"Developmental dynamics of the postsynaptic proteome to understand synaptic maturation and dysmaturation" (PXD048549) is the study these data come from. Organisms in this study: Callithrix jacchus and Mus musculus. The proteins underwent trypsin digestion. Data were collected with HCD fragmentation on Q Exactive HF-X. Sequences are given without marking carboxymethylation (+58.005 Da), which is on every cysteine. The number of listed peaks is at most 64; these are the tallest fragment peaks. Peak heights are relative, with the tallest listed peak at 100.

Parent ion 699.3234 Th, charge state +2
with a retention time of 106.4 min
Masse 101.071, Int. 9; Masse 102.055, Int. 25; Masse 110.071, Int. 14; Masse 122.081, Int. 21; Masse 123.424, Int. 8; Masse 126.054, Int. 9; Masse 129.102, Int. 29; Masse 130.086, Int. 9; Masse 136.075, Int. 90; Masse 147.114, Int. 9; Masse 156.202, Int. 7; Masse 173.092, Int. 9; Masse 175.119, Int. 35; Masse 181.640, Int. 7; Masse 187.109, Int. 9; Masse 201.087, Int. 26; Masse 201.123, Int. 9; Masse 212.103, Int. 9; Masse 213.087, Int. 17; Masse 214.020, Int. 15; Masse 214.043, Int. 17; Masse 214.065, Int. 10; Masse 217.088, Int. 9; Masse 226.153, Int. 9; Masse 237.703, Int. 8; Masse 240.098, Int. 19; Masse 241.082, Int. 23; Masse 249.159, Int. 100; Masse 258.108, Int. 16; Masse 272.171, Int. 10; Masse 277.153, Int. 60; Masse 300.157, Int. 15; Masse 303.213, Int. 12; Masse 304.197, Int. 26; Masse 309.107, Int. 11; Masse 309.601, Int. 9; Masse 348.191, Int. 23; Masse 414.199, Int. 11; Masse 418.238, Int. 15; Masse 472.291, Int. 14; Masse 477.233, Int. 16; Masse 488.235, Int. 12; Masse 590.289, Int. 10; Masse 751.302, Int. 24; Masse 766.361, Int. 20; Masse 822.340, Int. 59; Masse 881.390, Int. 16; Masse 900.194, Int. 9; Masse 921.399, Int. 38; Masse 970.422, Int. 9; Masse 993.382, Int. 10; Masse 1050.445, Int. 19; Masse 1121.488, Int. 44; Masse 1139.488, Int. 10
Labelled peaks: 147.114 [y1] | 303.213 [y2] | 418.238 [y3] | 590.289 [y5] | 751.302 [y6] | 822.340 [y7] | 921.399 [y8] | 1050.445 [y9] | 1121.488 [y10] | 277.153 [b2] | 348.191 [b3] | 477.233 [b4] | 129.102 [y1-18] | 130.086 [y1-17] | 249.159 [a2] | 173.092 [internal-AE-28] | 201.087 [internal-AE] | 300.157 [internal-AEV] | 102.055 [Imm-E] | 136.075 [Imm-Y]
Candidate sequences:
* YLAEVACGDDRK (confident, 99%)
Backbone bonds with an ion: 9 of 11; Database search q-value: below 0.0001; Measured neutral mass: 1396.632 Da; Order not shown by the fragments: Y1-L2, G8-D9